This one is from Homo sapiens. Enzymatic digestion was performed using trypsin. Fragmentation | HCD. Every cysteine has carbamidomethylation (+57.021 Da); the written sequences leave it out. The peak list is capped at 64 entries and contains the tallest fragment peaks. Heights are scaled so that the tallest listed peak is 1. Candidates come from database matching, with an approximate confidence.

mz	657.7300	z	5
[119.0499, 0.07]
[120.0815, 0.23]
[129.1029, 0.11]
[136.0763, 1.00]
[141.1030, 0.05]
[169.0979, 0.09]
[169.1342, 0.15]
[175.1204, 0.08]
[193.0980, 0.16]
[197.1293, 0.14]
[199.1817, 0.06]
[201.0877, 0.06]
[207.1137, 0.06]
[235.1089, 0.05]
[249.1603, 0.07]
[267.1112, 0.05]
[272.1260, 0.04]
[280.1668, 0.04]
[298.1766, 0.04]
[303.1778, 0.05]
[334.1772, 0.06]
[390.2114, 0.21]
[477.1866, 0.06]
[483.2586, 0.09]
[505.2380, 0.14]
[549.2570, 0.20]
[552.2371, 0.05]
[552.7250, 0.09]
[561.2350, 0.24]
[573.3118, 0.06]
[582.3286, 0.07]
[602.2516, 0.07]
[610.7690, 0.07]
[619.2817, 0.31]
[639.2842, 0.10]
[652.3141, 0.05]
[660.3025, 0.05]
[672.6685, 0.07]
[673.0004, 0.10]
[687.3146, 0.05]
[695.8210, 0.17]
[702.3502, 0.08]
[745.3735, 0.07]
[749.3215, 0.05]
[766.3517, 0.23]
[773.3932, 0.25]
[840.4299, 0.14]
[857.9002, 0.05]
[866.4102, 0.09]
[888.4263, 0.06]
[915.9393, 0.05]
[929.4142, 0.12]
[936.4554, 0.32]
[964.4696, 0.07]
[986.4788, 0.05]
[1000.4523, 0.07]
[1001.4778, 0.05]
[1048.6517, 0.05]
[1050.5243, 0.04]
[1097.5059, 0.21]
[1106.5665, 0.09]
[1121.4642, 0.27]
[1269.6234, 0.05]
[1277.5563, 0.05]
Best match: M[+15.9949]KETAENYLGHTAKNAVITVPAYFNDSQR
Probability: 90%
Mods: oxidation on M1
Molecular formula: C143H222N40O47S
Monoisotopic mass: 3283.5932 Da
Precursor error: +6.2 ppm
Matched intensity: 53%
Bond coverage: 10 of 28
Protein: Stress-70 protein, mitochondrial (HSPA9, P38646)
Protein positions: 174-202
Measured neutral mass: 3283.614 Da
Order taken from the database: M1-A16, V17-V20
Identified fragments:
120.0815 imm F
136.0763 imm Y
141.1030 PA-CO internal
169.0979 PA internal
169.1342 VP-CO internal
175.1204 y1
197.1293 VP internal
201.0877 AE internal
207.1137 AY-CO internal
235.1089 AY internal
280.1668 TVP-H2O internal
298.1766 TVP internal
303.1778 y2
334.1772 YLG internal
390.2114 y3
505.2380 y4
549.2570 y9^2
602.2516 y5-NH3
619.2817 y5
687.3146 b12-H2O^2
749.3215 y6-NH3
766.3517 y6
840.4299 b23^3
888.4263 b16^2
929.4142 y7
1000.4523 y8
1097.5059 y9